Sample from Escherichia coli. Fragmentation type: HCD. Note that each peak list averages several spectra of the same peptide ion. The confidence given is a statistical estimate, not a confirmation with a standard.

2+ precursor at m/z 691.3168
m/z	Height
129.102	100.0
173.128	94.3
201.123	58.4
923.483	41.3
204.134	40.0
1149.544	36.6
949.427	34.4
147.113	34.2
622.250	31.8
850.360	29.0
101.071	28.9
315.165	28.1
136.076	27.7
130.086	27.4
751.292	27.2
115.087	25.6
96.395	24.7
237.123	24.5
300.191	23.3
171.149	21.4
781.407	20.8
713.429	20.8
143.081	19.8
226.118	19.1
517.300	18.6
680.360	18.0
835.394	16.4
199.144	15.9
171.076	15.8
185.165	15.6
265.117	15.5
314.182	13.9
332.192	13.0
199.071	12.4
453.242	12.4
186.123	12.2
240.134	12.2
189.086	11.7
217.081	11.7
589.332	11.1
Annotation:
147.113 y1 +K
204.134 y2 +G
332.192 y3 +Q
589.332 y6 +SGL
835.394 y8 +DM
217.081 b2 +N(+0.98)T
129.102 y1-18
130.086 y1-17
186.123 y2-18
314.182 y3-18
315.165 y3-17
199.071 b2-18
189.086 a2
101.071 imm(Q)
Likeliest peptide: N(+0.98)TSDKDMSGLQGK
Probability correct: 99%
Modified residues: deamidation on N1
Chemical formula: C54H92N16O24S
Protein match: TraT complement resistance protein (traT, P13979)